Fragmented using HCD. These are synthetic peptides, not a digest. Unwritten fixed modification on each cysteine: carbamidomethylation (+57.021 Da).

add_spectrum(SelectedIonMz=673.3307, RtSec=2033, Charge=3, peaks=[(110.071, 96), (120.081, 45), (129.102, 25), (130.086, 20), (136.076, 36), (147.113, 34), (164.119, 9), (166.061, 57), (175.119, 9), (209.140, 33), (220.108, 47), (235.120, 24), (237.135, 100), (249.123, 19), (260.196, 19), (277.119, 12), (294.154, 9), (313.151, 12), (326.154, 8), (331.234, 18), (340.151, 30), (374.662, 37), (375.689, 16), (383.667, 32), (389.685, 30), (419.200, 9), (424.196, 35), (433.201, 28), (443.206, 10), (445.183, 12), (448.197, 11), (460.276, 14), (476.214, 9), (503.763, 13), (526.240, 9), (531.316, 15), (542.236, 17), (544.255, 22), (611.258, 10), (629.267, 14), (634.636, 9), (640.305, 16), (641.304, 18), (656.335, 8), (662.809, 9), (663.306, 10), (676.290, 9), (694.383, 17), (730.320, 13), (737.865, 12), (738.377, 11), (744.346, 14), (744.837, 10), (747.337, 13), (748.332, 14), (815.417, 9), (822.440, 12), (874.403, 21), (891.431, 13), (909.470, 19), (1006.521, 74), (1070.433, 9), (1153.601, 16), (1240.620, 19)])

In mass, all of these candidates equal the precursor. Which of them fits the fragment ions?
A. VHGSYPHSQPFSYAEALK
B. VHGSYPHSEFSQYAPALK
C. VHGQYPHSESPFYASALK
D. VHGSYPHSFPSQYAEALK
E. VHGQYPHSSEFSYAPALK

It is D, VHGSYPHSFPSQYAEALK. How many b and y ions does each candidate match? 18 for A, 13 for B, 6 for C, 22 for D and 6 for E.

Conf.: 99%
Marked peaks:
147.11	y1
260.20	y2
331.23	y3
460.28	y4
531.32	y5
694.38	y6
822.44	y7
909.47	y8
1006.52	y9
503.76	y9++
1153.60	y10
1240.62	y11
737.87	y13++
891.43	y16++
640.31	y17+++
237.14	b2
294.15	b3
544.26	b5
641.30	b6
389.69	b7++
433.20	b8++
662.81	b12++
744.35	b13++
129.10	y1-H2O
130.09	y1-NH3
526.24	b5-H2O
424.20	b8-H2O++
209.14	a2
235.12	internal-PH
313.15	internal-PSQ
445.18	internal-HGSY
476.21	internal-PSQY
676.29	internal-PSQYAE
110.07	imm(H)
120.08	imm(F)
136.08	imm(Y)
663.31	b12++ isotope